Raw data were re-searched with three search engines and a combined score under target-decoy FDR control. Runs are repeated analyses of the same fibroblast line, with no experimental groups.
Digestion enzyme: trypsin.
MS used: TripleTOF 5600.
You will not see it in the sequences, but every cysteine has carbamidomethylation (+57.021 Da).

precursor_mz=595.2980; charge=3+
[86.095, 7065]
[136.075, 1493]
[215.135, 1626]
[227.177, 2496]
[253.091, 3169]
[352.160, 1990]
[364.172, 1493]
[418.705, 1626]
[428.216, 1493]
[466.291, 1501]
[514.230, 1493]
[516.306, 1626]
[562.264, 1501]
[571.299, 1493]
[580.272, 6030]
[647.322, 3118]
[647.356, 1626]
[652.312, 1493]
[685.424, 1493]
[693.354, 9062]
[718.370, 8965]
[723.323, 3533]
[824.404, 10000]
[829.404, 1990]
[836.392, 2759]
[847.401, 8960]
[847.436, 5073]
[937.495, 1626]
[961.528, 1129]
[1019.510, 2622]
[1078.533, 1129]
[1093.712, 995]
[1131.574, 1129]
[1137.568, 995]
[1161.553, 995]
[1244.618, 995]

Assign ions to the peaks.
647.322 [y(5)], 718.370 [y(6) +A], 847.401 [y(7) +E], 253.091 [b(2) +DH], 352.160 [b(3) +V], 580.272 [b(5) +LD], 693.354 [b(6) +L], 824.404 [b(7) +M], 937.495 [b(8) +L], 1137.568 [b(10) +EA], 829.404 [y(7)-H2O], 562.264 [b(5)-H2O], 86.095 [imm(L/I)]

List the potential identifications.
{"DHVLDLMLEAMNNLR": "99%"}